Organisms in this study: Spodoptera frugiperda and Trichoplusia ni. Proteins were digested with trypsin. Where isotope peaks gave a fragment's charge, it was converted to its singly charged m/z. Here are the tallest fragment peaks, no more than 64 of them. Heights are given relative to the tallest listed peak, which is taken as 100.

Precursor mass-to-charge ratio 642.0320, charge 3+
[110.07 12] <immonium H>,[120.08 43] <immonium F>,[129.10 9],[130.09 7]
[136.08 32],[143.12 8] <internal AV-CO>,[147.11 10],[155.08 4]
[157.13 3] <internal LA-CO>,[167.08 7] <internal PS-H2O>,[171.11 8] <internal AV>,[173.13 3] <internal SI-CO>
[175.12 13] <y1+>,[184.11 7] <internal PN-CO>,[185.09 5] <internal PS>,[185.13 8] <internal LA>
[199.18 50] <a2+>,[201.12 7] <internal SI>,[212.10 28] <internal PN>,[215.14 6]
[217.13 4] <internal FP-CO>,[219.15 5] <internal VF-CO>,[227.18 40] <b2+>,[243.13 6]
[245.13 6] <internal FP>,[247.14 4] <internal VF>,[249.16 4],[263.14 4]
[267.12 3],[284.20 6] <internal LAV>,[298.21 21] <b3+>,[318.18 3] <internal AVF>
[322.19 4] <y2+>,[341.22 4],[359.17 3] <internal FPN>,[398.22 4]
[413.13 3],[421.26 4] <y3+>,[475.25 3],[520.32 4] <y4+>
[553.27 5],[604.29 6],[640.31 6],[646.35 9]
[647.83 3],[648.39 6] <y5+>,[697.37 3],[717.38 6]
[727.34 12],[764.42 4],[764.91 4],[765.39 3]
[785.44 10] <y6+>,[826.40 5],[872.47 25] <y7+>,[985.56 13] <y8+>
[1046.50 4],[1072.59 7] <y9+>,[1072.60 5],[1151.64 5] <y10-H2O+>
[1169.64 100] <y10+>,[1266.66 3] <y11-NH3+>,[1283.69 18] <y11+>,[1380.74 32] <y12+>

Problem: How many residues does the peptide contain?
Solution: 17 residues long.

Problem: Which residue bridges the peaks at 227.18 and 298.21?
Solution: Gap: 71.03 | Match: alanine (A) | Residue mass: 71.04

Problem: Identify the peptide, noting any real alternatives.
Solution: ILAVFPNPSISHQVVFR
Posterior probability: 99%

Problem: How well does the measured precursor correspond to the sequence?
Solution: From the calculated m/z, 642.0316, an error of +0.6 ppm follows.